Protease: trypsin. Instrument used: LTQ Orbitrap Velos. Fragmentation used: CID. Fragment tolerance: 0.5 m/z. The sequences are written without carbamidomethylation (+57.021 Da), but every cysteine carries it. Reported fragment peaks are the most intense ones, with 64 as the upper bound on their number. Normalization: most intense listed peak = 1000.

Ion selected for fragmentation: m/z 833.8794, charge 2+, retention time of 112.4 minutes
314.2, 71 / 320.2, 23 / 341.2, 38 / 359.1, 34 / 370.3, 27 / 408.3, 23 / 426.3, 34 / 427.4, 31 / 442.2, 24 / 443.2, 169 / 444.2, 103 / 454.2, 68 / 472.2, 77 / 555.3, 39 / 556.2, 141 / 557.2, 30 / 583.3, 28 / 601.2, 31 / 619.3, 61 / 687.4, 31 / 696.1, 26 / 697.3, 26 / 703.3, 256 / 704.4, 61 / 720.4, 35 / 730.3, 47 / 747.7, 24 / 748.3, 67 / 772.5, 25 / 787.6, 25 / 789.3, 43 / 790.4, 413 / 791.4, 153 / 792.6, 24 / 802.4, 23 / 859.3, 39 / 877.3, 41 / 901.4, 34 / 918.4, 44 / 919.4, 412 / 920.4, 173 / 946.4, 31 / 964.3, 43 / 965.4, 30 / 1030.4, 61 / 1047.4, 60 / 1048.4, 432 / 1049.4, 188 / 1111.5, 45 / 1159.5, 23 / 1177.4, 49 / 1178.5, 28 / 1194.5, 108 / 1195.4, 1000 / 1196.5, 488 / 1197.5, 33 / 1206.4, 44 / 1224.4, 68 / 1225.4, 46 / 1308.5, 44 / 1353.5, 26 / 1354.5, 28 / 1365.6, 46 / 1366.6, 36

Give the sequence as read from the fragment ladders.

The precursor sits at m/z 833.8794 with charge 2+, so the neutral mass is 1665.744 Da.

The y series goes from the C-terminus, and its starting value is water plus a proton (19.018):
y(n) 314.2: +295.2 = a stretch that the mass alone does not identify
y(n) 443.2: +129.0 = E
y(n) 556.2: +113.0 = L/I
y(n) 703.3: +147.1 = F
y(n) 790.4: +87.1 = S
y(n) 919.4: +129.0 = E
y(n) 1048.4: +129.0 = E
y(n) 1195.4: +147.0 = F
y(n) 1365.6: +170.2 = maybe A + V, or G + L/I; order not shown
From the final y ion to the full peptide (MH+): 301.2 = maybe D + W; order not shown

b fragments, read from the N-terminus, starting with one proton (1.007):
b(n) 359.1: +358.1 = a stretch that the mass alone does not identify
b(n) 472.2: +113.1 = L/I
b(n) 619.3: +147.1 = F
b(n) 748.3: +129.0 = E
b(n) 877.3: +129.0 = E
b(n) 964.3: +87.0 = S
b(n) 1111.5: +147.2 = F
b(n) 1224.4: +112.9 = L/I
b(n) 1353.5: +129.1 = E
Whole peptide (MH+, less water) minus the last b ion: 295.2 = a stretch that the mass alone does not identify

The complement of y 1365.6 lies 56.9 from b 359.1: G

Partial sequence: [301.2]GLFEESFLE[295.2]. I and L are not distinguished.

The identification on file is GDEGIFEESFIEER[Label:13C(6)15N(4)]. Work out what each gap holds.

- GDE: calculated 301.091, observed 301.2
- ER[Label:13C(6)15N(4)]: calculated 295.152, observed 295.2
Whole peptide: calculated 1665.740 Da, measured 1665.744.

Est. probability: 99%
Peak annotations:
y9	1195.4
y9 M+1	1196.5
y8	1048.4
y6	790.4
y7	919.4
y5	703.3
y8 M+1	1049.4
y7 M+1	920.4
y3	443.2
y6 M+1	791.4
y4	556.2
b5	472.2
y2	314.2
b11	1224.4
b5-H2O	454.2
b7	748.3
b6	619.3
y8-H2O	1030.4
y5 M+1	704.4
y9-H2O	1177.4
b7-H2O	730.3
y11	1365.6
b11 M+1	1225.4
b10	1111.5
b11-H2O	1206.4
b9	964.3
b8	877.3
b8-H2O	859.3
b4-H2O	341.2
y11 M+1	1366.6
y7-H2O	901.4
b4	359.1
b9-H2O	946.4
b6-H2O	601.2
y4 M+1	557.2
b9 M+1	965.4
b12	1353.5